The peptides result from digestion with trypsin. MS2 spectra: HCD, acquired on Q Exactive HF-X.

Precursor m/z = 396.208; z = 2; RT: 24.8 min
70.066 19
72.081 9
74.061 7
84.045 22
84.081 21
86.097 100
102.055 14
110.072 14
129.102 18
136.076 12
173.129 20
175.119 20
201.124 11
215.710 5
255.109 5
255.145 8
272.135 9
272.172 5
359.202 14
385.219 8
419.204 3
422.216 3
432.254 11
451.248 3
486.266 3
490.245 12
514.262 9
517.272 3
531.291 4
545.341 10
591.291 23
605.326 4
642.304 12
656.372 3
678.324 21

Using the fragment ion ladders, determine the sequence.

Precursor record: m/z 396.208 | charge 2+ | neutral mass 790.401 Da.

The y series goes from the C-terminus, and its starting value is water plus a proton (19.018):
y1 175.119: +156.101 = R
y2 272.172: +97.053 = P
y3 359.202: +87.030 = S
y4 490.245: +131.043 = M
y5 591.291: +101.046 = T
y6 678.324: +87.033 = S
Delta (MH+ - last y): 113.08 = L/I

The matched sequence, LSTMSPR, has a theoretical mass of 790.401 Da. The steps do not tell L from I, so the letters chosen there are not shown by the ladders.

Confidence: very strong, 99%
Assigned peaks:
imm P 70.07
imm T 74.06
imm L/I 86.10
a2 173.13
y1 175.12
b2 201.12
y2-NH3 255.15
y2 272.17
y3 359.20
y4 490.25
y5 591.29
y6 678.32
Further peaks fit a co-eluting peptide: DRLEQLERK [z=3] - b2 272.14, b3 385.22, y3 432.25, b4 514.26, y4 545.34